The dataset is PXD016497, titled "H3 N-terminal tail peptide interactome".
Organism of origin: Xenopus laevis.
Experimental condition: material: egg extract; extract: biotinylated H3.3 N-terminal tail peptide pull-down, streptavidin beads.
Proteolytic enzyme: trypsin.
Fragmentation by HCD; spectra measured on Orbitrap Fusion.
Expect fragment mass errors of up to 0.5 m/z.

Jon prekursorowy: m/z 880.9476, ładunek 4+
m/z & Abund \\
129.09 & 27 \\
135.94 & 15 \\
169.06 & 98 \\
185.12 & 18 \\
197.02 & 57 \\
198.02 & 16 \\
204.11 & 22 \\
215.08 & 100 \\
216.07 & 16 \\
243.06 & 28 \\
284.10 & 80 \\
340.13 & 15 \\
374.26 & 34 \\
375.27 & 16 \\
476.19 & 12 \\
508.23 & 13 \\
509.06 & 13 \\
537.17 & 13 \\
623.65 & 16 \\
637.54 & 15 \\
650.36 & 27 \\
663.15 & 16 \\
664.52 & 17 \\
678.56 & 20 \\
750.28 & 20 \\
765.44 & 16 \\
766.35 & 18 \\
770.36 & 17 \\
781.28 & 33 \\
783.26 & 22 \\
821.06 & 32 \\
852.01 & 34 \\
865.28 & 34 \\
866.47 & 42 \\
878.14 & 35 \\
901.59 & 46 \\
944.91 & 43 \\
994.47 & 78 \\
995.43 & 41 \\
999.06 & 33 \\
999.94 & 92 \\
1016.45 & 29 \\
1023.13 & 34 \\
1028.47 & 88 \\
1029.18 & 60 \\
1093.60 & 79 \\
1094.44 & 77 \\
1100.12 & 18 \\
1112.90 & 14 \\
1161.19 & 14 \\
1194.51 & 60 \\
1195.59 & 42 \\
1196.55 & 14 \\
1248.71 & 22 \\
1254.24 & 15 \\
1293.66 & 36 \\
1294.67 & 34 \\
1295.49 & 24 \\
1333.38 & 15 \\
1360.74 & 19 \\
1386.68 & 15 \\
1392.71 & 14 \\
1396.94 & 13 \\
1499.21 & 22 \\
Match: Q(+0.98)LPVSPQNTVSVRCDEDKMVVTVQTDLYGIGK (95%)
Calculated monoisotopic mass: 3519.7589 Da
Mass error: +0.7 ppm
Share of listed intensity explained: 47%
Cleavages seen: 17 of 31
Stretches of unproven order: Q1-L2, S5-N8, T9-E16, D17-K18, G29-I30, G31-K32
Peak labels:
| m/z | ion |
|---|---|
| 204.11 | y2 |
| 374.26 | y4 |
| 537.17 | y5 |
| 650.36 | y6 |
| 765.44 | y7 |
| 866.47 | y8 |
| 994.47 | y9 |
| 1093.60 | y10 |
| 1194.51 | y11 |
| 1293.66 | y12 |
| 1392.71 | y13 |
| 1028.47 | y28+++ |
| 243.06 | b2 |
| 340.13 | b3 |
| 865.28 | b8 |
| 878.14 | b16++ |
| 999.94 | b18++ |
| 129.09 | y1-H2O |
| 508.23 | b5-H2O |
| 215.08 | a2 |
| 135.94 | Imm-Y |
| 995.43 | y9 iso1 |
| 1195.59 | y11 iso1 |
| 1294.67 | y12 iso1 |